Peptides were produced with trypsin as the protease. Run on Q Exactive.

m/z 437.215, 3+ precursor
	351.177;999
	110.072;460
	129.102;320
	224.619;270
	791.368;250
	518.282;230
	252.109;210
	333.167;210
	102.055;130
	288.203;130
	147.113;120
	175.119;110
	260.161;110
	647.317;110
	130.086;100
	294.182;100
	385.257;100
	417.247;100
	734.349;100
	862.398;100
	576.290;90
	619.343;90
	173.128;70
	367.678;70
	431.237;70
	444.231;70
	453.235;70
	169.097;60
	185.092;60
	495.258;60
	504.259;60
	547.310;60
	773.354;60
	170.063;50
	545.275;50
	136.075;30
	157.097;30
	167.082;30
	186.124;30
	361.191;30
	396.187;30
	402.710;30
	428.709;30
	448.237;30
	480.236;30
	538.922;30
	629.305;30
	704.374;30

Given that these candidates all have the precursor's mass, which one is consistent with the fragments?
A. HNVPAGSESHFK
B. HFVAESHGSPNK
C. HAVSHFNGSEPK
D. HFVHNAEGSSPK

Candidate A: HNVPAGSESHFK.

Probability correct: 0.99
Interpreted peaks: 102.06: imm. E, 110.07: imm. H, 129.10: y1-H2O, 130.09: y1-NH3, 147.11: y1, 169.10: int(PA), 224.62: b4 2+, 252.11: b2, 294.18: y2, 333.17: b3-H2O, 351.18: b3, 367.68: y6 2+, 396.19: y7 2+, 431.24: y3, 448.24: b4, 480.24: y9 2+, 576.29: b6, 629.31: y5-H2O, 647.32: y5, 734.35: y6, 773.35: y7-H2O, 791.37: y7, 862.40: y8